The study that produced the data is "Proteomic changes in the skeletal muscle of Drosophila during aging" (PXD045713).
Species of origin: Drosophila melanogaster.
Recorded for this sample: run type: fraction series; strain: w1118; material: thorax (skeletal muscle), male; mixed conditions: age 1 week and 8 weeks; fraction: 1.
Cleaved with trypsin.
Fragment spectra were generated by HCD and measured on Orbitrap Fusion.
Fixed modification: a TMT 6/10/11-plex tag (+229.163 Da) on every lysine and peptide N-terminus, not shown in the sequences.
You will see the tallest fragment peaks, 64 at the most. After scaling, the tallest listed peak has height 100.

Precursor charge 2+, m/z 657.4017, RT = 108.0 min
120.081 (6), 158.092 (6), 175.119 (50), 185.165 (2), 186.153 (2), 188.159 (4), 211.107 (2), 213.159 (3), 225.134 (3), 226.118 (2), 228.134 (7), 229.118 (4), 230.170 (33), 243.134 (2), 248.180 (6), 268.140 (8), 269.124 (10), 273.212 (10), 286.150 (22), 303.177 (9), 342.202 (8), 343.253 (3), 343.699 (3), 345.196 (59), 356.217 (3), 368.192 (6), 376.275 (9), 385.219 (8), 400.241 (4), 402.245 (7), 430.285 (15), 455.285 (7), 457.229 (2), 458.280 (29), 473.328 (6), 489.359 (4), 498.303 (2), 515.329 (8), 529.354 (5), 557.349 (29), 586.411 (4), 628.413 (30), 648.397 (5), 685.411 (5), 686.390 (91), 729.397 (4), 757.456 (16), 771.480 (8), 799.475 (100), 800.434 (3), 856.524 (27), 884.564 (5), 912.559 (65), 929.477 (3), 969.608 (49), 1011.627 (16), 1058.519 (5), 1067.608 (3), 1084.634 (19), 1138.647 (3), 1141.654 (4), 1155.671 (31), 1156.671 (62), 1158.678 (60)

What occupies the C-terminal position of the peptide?
The residue is arginine (R).

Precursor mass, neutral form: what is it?
(m/z − 1.00728) × 2 = 1312.789 Da.

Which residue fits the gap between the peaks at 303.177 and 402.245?
The gap amounts to 99.068; the matching residue is valine (V) at residue mass 99.068.

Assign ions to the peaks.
{"y1-NH3": 158.09, "y1": 175.12, "internal-IV-CO": 185.17, "internal-VE-H2O": 211.11, "internal-IV": 213.16, "internal-VQ": 228.13, "internal-VE": 229.12, "tag ion": 230.17, "internal-EL": 243.13, "y2-NH3": 286.15, "y2": 303.18, "internal-IVE": 342.20, "b1": 345.20, "internal-ELL": 356.22, "y3-NH3": 385.22, "y3": 402.25, "a2": 430.29, "internal-IVEL": 455.29, "b2": 458.28, "y4-NH3": 498.30, "y4": 515.33, "a3": 529.35, "b3": 557.35, "y5": 628.41, "precursor-H2O²⁺": 648.40, "b4": 686.39, "y6": 757.46, "a5": 771.48, "b5": 799.48, "y7": 856.52, "a6": 884.56, "b6": 912.56, "y8": 969.61, "b7": 1011.63}

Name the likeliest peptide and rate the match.
DIVELLVQR [99%]